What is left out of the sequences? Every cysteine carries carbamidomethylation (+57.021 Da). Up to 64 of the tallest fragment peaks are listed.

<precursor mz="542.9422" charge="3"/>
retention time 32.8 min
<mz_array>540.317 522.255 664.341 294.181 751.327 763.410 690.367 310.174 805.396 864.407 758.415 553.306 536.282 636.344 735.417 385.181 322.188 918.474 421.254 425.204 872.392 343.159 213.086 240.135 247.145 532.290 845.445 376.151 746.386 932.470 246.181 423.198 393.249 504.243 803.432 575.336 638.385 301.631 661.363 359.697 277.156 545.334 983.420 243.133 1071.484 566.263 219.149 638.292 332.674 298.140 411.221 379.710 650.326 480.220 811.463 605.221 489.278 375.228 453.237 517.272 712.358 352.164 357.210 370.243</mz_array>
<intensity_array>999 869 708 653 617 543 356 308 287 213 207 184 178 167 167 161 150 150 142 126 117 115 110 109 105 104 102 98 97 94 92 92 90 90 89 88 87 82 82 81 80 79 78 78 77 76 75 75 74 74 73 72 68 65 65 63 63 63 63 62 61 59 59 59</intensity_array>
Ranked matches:
1) LAHVDQVINDPDYK [secure]
PTMs: none
Elemental formula: C72H111N19O24
Calculated mass: 1625.8049 Da
Precursor error: -0.1 ppm
Intensity explained: 46%
Bond coverage: 9 of 13
Stretches of unproven order: L1-H3, N9-D10, Y13-K14
Fragment annotation:
ion	m/z
y2	310.174
y3	425.204
y4	522.255
y6	751.327
y7	864.407
b3	322.188
b4	421.254
b5	536.282
b6	664.341
b6²⁺	332.674
b7	763.410
y4-H2O	504.243
b7-NH3	746.386
b12-H2O²⁺	650.326
a6	636.344
a7	735.417
VDQ internal	343.159
HVD internal	352.164
PDY internal	376.151
AHVD internal	423.198
HVDQ internal	480.220

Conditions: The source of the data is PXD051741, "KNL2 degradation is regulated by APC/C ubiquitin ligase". Sample organism: Arabidopsis thaliana. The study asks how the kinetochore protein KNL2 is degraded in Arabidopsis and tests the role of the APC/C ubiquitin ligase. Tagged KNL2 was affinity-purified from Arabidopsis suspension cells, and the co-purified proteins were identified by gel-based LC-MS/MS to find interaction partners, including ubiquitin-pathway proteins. Conditions of this sample: extract: IgG bead affinity purification, in-gel tryptic digest. Proteins were proteolysed with trypsin. The peptides were measured on maXis.